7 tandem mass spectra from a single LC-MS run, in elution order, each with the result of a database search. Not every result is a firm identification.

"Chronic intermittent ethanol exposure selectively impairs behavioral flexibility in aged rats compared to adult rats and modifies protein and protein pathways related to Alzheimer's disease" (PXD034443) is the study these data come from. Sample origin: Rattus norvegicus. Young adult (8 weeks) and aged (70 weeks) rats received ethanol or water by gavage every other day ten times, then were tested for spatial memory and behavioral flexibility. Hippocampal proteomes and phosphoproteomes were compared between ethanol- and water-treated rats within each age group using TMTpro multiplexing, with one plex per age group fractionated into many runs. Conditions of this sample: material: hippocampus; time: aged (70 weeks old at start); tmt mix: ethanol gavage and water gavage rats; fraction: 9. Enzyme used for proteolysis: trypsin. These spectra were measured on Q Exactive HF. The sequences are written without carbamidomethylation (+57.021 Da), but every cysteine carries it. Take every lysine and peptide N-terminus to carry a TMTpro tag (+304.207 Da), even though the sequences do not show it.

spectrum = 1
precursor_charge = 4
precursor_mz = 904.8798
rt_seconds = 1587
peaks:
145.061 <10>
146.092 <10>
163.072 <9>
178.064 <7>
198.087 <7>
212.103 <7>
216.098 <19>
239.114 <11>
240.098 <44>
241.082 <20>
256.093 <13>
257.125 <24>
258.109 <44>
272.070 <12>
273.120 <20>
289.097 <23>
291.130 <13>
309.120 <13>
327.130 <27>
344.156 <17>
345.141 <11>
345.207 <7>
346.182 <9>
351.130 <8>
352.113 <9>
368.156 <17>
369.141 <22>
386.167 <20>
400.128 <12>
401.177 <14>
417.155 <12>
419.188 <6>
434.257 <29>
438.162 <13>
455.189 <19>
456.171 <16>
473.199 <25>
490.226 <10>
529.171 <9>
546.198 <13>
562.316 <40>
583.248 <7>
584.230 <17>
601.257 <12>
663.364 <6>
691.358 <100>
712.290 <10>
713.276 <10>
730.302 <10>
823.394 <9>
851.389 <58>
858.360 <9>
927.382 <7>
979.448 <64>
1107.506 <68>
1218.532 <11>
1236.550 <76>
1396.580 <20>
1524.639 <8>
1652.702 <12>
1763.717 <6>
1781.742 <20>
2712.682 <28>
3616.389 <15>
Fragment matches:
145.06  y2-H2O
163.07  y2
198.09  internal SQ-H2O
216.10  internal SQ
240.10  internal QE-H2O
257.13  internal QQ
258.11  internal QE
273.12  y3-H2O
289.10  internal CQ
291.13  y3
327.13  internal QES-H2O
344.16  internal SQQ
345.14  internal QES
368.16  internal QQE-H2O
386.17  internal QQE
401.18  y4-H2O
417.16  internal CQQ
419.19  y4
434.26  b1
473.20  internal QQES
546.20  internal QECQ
562.32  b2
663.36  a3
691.36  b3
823.39  a4
851.39  b4
979.45  b5
1107.51  b6
1218.53  b7-H2O
1236.55  b7
1396.58  b8
1524.64  b9
1652.70  b10
1763.72  b11-H2O
1781.74  b11
Best candidate: EQECQQECQQESQQESQQESQQEQQGS [confident, 99%]
Mods: only the fixed ones

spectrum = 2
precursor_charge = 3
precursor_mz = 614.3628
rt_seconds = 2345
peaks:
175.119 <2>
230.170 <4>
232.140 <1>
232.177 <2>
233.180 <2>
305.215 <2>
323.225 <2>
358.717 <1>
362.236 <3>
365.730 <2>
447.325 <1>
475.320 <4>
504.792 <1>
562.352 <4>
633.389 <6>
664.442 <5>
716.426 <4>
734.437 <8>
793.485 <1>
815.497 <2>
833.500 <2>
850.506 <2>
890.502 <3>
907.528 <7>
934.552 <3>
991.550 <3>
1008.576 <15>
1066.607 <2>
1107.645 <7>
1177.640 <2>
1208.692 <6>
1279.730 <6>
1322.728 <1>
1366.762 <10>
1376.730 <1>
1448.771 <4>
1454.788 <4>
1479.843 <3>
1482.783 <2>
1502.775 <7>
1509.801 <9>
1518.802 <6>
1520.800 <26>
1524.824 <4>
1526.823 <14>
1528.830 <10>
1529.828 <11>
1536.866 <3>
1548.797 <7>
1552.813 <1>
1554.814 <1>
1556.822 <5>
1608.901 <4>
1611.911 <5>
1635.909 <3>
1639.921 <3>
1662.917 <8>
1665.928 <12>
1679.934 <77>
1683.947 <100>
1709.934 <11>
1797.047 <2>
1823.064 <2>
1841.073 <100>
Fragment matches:
175.12  y1
232.14  y2
305.22  tag ion
362.24  b1
447.33  a2
475.32  b2
504.79  y7^2
562.35  b3
633.39  b4
664.44  y3
716.43  b5-H2O
734.44  b5
793.49  y4
815.50  b6-H2O
833.50  b6
850.51  y5
890.50  y6-NH3
907.53  y6
934.55  b7
991.55  y7-NH3
1008.58  y7
1107.65  y8
1177.64  b10
1208.69  y9
1279.73  y10
1366.76  y11
1479.84  y12
1841.07  precursor
Best candidate: GLSATVTGGQ[+0.9840]KGR [confident, 99%]
Mods: deamidation on Q10

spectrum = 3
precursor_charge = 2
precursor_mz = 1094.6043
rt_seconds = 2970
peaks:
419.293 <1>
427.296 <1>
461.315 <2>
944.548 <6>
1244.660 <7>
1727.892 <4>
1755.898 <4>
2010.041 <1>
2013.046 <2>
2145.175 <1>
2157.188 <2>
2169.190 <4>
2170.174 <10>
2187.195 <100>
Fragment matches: none made
Best candidate: unknown

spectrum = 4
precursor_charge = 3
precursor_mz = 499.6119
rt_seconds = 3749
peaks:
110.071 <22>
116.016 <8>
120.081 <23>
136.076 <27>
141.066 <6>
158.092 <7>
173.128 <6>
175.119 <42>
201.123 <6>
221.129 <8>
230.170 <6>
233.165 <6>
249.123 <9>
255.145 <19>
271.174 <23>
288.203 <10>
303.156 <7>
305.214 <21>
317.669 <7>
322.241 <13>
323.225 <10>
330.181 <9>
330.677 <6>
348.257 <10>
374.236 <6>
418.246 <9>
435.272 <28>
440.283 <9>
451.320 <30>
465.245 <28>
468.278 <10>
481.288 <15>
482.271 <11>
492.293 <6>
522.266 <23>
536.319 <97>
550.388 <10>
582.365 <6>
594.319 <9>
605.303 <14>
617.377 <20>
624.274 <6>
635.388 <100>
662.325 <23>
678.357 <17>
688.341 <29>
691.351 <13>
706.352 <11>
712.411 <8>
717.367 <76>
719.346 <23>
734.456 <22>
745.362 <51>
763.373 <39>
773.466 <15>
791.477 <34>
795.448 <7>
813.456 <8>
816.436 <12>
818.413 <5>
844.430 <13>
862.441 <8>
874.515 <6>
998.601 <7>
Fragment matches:
120.08  immonium F
141.07  internal GT[-18.0106]
158.09  y1-NH3
173.13  internal VT-CO
175.12  y1
201.12  internal VT
221.13  internal TF-CO
249.12  internal TF
271.17  y2-NH3
288.20  y2
305.21  tag ion
418.25  y3-NH3
435.27  y3
465.25  b1
522.27  b2
536.32  y4
605.30  b3
617.38  y5-H2O
635.39  y5
678.36  a4
688.34  b4-H2O
706.35  b4
734.46  y6
745.36  b5-H2O
763.37  b5
773.47  y7-H2O
791.48  y7
844.43  b6-H2O
862.44  b6
874.52  y8-H2O
Best candidate: CGT[-18.0106]TGVVTFIR [likely, 70%]; or CGTT[-18.0106]GVVTFIR [unlikely, 15%]
The site of the modification is ambiguous.

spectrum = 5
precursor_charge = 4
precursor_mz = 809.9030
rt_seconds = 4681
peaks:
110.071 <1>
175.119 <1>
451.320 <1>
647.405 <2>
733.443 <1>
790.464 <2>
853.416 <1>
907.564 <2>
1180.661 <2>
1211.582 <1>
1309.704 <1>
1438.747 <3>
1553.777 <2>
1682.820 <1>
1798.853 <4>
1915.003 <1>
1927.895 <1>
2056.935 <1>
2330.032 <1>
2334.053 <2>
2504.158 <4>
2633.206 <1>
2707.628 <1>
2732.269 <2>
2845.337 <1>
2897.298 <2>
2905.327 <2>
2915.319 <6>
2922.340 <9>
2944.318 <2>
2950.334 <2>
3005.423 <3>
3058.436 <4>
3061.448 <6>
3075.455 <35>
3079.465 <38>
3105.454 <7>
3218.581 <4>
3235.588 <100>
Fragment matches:
175.12  y1
733.44  b4
790.46  b5
907.56  y5
1180.66  y8
1309.70  y9
1438.75  y10
1553.78  y11
1682.82  y12
1798.85  b13
1927.90  b14
2056.94  b15
2330.03  b18
2334.05  y17
2504.16  y19
2633.21  y20
2732.27  y21
2845.34  y22
Best candidate: SIVEGIIEEEEEDEEGSESVNKR + a sodium ion in place of a proton (+21.982 Da) (site open) [possible, 40%]

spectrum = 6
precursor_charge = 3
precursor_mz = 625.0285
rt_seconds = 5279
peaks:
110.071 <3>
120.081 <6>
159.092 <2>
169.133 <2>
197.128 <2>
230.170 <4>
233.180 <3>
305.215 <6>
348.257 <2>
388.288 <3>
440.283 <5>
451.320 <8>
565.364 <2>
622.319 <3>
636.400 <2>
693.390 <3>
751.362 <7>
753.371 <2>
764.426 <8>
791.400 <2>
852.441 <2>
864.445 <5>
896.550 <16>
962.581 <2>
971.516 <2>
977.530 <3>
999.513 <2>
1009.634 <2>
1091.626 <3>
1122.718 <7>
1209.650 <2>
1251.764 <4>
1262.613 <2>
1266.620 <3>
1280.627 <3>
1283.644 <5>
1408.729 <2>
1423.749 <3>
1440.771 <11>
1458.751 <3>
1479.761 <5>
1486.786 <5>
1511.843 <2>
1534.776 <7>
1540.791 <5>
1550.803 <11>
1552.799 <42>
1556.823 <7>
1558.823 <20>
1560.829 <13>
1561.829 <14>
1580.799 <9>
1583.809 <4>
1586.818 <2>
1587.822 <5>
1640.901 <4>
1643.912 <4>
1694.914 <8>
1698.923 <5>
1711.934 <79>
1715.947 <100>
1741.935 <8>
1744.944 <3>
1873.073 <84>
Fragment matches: none made
Best candidate: unknown

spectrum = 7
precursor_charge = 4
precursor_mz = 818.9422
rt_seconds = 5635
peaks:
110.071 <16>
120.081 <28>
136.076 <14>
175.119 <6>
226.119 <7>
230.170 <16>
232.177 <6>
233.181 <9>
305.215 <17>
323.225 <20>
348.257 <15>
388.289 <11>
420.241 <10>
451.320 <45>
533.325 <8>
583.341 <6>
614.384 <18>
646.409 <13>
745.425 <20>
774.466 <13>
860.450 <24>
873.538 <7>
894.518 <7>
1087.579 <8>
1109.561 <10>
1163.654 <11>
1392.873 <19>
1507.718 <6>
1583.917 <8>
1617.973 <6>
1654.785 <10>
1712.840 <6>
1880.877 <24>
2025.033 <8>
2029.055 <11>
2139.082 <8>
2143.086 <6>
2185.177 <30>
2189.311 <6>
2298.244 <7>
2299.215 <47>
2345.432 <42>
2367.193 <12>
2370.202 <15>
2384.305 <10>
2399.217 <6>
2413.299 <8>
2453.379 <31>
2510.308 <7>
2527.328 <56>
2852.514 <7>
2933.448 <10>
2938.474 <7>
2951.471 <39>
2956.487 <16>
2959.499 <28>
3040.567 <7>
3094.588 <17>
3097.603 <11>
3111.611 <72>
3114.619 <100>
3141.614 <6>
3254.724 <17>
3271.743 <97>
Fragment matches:
120.08  immonium F
136.08  immonium Y
305.22  tag ion
420.24  b1
451.32  y1
533.33  b2
614.38  y2
646.41  b3
745.43  y3
774.47  b4
860.45  y4
873.54  b5
894.52  b10^2
1087.58  y6
1392.87  b7
1880.88  y12
2413.30  b15
2510.31  b16-H2O
Best candidate: DLLQVSKPEFPWDNIDMYK, carrying a sodium ion in place of a proton (+21.982 Da) at an undetermined site [probable, 90%]